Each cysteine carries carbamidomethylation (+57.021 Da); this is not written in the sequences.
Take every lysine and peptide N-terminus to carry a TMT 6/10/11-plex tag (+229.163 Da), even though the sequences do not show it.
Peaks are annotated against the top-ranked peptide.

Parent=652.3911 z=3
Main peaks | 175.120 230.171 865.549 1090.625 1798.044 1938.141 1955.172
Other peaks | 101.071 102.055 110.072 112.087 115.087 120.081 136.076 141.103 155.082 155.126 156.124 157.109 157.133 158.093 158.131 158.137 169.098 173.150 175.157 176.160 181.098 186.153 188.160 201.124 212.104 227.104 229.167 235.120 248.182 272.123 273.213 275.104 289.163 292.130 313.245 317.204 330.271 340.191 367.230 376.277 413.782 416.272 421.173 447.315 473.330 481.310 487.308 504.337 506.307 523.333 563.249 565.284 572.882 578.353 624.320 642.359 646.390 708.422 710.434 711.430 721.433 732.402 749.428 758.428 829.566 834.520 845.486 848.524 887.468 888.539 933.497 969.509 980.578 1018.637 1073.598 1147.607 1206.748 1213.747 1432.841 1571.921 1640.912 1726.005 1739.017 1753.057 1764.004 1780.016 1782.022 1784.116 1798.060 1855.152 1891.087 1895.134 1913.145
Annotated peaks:
102.055: immonium E
110.072: immonium H
112.087: immonium R-NH3
136.076: immonium Y
157.109: y1-H2O
158.093: y1-NH3
175.120: y1
230.171: tag ion
340.191: internal-PEL
367.230: b1
506.307: b2-NH3
523.333: b2
578.353: internal-YGK
646.390: prec-H2O³⁺
721.433: a4
732.402: b4-NH3
749.428: b4
845.486: b5-NH3
848.524: y5-NH3
865.549: y5
980.578: y6
1073.598: b7-NH3
1090.625: b7
1206.748: y8
1432.841: y10
1571.921: y11-NH3
1955.172: prec
Putative peptide: HRPELIDYGKLR
Certainty: secure
Formula: C83[13C]8H149N23[15N]2O22; Calculated monoisotopic mass: 1954.1518 Da; Precursor mass error: -0.2 ppm; Share of listed intensity explained: 51%; Cleavages seen: 6 of 11; From protein: Alpha-actinin-1 (ACTN1, P12814); Residues: 186-197; Protein's organism: Homo sapiens; Neutral mass: 1954.151 Da; Order not fixed by the main ion series: P3-E4, Y8-L11

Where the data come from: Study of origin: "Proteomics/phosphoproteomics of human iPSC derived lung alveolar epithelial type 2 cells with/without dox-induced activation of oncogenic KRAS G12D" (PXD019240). The analysed material came from Homo sapiens. Sample details: strain: iPSC line with NKX2-1 GFP and SFTPC tdTomato reporters; material: iPSC-derived alveolar epithelial type 2 cells; genotype: doxycycline-inducible KRAS G12D in AAVS1; extract: whole proteome; tmt mix: doxycycline vs vehicle. The protease here was trypsin. The experiment used Q Exactive HF-X as its mass spectrometer. Processing: isotope clusters collapsed and converted to charge 1; other peaks left as measured.